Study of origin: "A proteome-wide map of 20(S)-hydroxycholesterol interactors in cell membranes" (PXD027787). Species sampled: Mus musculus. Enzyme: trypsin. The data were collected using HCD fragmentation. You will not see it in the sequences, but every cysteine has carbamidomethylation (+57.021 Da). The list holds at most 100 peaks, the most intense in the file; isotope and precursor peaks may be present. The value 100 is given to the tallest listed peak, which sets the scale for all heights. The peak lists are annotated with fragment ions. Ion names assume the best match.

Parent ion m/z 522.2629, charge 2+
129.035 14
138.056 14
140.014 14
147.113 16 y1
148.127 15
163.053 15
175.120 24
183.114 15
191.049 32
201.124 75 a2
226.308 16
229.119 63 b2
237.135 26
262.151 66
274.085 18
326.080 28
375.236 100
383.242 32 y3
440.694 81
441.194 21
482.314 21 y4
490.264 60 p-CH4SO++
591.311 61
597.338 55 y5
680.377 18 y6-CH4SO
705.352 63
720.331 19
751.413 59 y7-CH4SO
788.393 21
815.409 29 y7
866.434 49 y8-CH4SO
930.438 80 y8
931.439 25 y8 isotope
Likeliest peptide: IDAM(+15.99)DVHVK (very strong)
Modified residues: oxidation on M4
Chemical formula: C44H74N12O15S
Calculated mass: 1042.5117 Da
Precursor error: -0.5 ppm
Bonds covered: 6 of 8
Protein match: Prolow-density lipoprotein receptor-related protein 1 (Lrp1, Q91ZX7)
Location: 3903-3911
Neutral mass: 1042.511 Da